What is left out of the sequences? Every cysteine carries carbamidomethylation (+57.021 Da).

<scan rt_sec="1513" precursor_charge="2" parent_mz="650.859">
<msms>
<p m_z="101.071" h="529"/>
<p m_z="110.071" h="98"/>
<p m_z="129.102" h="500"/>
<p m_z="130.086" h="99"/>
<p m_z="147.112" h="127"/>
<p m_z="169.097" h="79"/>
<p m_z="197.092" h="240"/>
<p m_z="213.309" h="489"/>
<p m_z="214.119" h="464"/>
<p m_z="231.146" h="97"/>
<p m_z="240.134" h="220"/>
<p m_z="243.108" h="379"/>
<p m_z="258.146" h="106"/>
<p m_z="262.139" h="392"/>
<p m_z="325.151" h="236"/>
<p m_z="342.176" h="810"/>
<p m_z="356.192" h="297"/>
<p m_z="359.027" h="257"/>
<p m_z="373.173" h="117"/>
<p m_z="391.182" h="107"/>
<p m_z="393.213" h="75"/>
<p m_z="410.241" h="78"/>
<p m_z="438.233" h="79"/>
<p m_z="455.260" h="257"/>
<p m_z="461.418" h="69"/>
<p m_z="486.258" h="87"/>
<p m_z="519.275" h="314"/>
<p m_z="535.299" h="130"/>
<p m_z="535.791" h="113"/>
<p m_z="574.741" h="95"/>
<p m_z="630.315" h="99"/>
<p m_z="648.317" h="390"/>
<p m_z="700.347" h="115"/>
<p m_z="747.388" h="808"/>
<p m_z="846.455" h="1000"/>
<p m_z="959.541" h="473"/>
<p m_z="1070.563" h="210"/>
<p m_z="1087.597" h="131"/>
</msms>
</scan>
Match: VNQLVVEKEDK
Est. probability: 0.99
Mods: none; Elemental formula: C56H97N15O20; Share of listed intensity explained: 85%; Backbone bonds with an ion: 9 of 10; Residues whose order the peaks leave open: V1-N2
Fragment ions:
846.455	y7
342.176	b3
747.388	y6
101.071	immonium Q
129.102	y1-H2O
959.541	y8
214.119	b2
262.139	y2
648.317	y5
243.108	int(NQ)
519.275	y4
356.192	int(NQL)
455.260	b4
197.092	b2-NH3
325.151	b3-NH3
240.134	int(EK-H2O)
1070.563	y9-NH3
1087.597	y9
535.299	y9-H2O++
147.112	y1
373.173	y3-H2O
535.791	y9-NH3++
391.182	y3
258.146	int(EK)
130.086	y1-NH3
486.258	int(VEKE)
438.233	b4-NH3

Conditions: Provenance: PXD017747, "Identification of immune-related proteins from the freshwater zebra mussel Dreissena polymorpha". The sample was prepared from Dreissena polymorpha. Enzyme: trypsin. Mass spectrometer: Q Exactive HF.